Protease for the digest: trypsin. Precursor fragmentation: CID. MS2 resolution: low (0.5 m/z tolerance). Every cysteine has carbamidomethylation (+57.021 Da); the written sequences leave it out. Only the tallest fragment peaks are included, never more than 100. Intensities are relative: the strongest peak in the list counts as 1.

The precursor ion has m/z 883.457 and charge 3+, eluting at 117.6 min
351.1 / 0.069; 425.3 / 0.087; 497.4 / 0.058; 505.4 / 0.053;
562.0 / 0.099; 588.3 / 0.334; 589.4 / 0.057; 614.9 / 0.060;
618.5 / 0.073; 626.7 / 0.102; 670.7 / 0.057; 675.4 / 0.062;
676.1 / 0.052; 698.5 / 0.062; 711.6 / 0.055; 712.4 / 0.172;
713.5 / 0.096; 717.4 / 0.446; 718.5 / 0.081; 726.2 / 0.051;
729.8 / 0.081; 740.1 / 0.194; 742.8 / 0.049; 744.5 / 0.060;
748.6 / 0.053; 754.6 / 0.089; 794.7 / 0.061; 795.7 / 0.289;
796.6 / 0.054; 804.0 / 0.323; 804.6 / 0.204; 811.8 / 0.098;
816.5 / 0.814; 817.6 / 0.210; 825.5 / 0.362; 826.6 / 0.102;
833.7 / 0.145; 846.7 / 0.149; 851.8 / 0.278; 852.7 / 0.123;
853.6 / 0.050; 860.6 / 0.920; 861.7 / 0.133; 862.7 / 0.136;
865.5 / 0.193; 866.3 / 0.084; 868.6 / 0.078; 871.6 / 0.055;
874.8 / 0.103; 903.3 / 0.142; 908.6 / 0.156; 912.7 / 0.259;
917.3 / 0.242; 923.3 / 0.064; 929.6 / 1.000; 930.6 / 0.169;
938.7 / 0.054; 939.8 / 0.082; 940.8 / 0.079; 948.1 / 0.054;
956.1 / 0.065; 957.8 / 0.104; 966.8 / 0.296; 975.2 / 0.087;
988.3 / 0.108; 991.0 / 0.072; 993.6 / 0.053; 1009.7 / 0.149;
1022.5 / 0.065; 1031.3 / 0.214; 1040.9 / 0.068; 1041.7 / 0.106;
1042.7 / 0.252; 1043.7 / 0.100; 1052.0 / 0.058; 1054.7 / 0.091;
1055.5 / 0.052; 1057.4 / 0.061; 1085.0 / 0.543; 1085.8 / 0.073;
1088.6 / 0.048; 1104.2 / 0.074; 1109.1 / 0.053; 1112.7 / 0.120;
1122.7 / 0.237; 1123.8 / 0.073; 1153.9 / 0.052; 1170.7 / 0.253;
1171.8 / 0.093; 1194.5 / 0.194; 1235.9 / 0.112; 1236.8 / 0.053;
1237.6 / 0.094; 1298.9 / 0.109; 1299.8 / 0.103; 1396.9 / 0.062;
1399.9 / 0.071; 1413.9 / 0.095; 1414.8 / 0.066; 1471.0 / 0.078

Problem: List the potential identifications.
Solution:
#1 LPERSELPAEINEQLIVEYYSR (99%)

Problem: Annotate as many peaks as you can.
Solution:
y3+: 425.3
y4+: 588.3
y5+: 717.4
y6+: 816.5
y7+: 929.6
y8+: 1042.7
y9+: 1170.7
y11+: 1413.9
y15++: 912.7
b6+: 712.4
b7+: 825.5
b9+: 993.6
b9++: 497.4
b10+: 1122.7
b10++: 562.0
b11+: 1235.9
b11++: 618.5
b12++: 675.4
b13++: 740.1
b14++: 804.0
b15++: 860.6
b16++: 917.3
b17++: 966.8
b18++: 1031.3
b19++: 1112.7
b20++: 1194.5
b21++: 1237.6
b15-H2O++: 851.8
b17-H2O++: 957.8
y4+ 13C: 589.4
b6+ 13C: 713.5
y5+ 13C: 718.5
y6+ 13C: 817.6
b7+ 13C: 826.6
y7+ 13C: 930.6
y8+ 13C: 1043.7
b10+ 13C: 1123.8
y9+ 13C: 1171.8
b11+ 13C: 1236.8
y11+ 13C: 1414.8

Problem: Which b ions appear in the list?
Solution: b6, b7, b9, b10, b11, b12, b13, b14, b15, b16, b17, b18, b19, b20 and b21.